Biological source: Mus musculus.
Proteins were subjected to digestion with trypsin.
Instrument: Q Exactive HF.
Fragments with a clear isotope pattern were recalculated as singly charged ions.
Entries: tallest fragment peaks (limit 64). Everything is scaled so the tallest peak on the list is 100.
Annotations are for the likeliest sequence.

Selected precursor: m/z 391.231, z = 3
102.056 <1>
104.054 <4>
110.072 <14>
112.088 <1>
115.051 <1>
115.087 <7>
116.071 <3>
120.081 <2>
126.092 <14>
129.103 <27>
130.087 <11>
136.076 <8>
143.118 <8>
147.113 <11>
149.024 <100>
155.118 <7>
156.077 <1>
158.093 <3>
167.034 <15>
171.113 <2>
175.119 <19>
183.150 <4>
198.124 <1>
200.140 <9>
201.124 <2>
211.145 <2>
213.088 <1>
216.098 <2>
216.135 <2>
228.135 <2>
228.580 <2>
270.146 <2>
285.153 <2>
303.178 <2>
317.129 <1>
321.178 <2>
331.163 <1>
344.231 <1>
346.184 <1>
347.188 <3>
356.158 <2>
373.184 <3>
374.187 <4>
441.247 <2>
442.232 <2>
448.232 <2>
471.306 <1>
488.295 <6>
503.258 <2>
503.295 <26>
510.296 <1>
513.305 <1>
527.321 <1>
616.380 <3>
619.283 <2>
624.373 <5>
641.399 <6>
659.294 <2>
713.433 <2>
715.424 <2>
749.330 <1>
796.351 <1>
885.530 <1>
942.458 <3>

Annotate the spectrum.
  112.09 imm R-NH3
  158.09 y1-NH3
  175.12 y1
  198.12 b2-H2O
  216.14 b2
  270.15 b5-NH3(2+)
  303.18 y2
  344.23 b3
  373.18 y3-NH3
  441.25 b4-H2O
  442.23 b4-NH3
  503.30 y4
  616.38 y5
  713.43 y6

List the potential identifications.
* KSKDPLLSQR	0.99

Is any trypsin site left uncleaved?
2 (after K1 and K3).

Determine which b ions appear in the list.
b2 and b3.

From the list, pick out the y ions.
y1, y2, y4, y5 and y6.

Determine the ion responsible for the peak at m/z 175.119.
The annotation at m/z 175.119 is y1, which stands for the last residue (R), charge 1+.